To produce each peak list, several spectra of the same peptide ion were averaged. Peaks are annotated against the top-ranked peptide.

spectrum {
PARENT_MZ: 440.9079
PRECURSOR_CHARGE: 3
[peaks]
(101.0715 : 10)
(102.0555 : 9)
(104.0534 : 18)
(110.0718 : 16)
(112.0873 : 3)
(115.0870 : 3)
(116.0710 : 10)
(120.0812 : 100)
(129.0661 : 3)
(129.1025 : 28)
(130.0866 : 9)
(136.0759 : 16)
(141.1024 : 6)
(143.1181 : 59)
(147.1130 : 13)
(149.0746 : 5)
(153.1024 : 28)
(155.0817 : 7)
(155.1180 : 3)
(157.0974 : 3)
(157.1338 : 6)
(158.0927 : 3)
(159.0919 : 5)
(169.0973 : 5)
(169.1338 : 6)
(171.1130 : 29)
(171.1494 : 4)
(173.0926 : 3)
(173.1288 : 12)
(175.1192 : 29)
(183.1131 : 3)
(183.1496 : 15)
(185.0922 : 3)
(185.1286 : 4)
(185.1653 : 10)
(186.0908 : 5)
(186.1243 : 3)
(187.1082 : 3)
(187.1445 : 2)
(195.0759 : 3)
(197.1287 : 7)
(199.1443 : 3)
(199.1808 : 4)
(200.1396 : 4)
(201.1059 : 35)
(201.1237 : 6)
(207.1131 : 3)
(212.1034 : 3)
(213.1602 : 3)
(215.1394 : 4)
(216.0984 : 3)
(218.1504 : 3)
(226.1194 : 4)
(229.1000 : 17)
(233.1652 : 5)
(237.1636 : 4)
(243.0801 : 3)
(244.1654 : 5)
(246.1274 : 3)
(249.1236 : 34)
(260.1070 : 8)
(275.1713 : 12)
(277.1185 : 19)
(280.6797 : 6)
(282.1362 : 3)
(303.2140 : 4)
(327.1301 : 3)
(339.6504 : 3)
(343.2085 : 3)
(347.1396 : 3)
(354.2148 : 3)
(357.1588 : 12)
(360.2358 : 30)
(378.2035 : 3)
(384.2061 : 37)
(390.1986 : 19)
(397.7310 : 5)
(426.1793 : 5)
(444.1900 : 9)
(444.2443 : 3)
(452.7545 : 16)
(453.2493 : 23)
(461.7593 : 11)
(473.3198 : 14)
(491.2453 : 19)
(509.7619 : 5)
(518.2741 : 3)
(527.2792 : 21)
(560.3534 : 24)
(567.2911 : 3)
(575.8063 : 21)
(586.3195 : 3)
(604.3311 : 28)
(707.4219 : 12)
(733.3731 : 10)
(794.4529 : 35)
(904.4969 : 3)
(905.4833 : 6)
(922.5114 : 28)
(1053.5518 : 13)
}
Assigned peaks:
101.0715,imm. Q
104.0534,imm. M
112.0873,imm. R-NH3
120.0812,imm. F
141.1024,internal AP-CO
143.1181,a2
153.1024,b2-H2O
158.0927,y1-NH3
169.0973,internal AP
171.1130,b2
173.1288,internal SL-CO
175.1192,y1
183.1131,internal SL-H2O
186.1243,internal GK
201.1059,internal PM-CO
201.1237,internal SL
216.0984,internal QS
229.1000,internal PM
237.1636,y4++
260.1070,internal MQ
280.6797,y5++
303.2140,y2
343.2085,y3-NH3
347.1396,internal MQS
354.2148,y6++
357.1588,internal PMQ
360.2358,y3
384.2061,y10+++
397.7310,y7++
444.1900,internal PMQS
452.7545,y8-H2O++
453.2493,y8-NH3++
461.7593,y8++
473.3198,y4
518.2741,y9-H2O++
560.3534,y5
567.2911,y10-NH3++
575.8063,y10++
707.4219,y6
794.4529,y7
904.4969,y8-H2O
905.4833,y8-NH3
922.5114,y8
1053.5518,y9
First choice: VAPMQSFSLGKR (0.99)
PTMs: none
Chemical formula: C58H97N17O16S
Calculated monoisotopic mass: 1319.7020 Da
Protein match: Cytoskeleton protein RodZ (rodZ, P27434)
Protein positions: 94-105
Residues whose order the peaks leave open: V1-A2

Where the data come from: The material is from Escherichia coli. These are HCD spectra.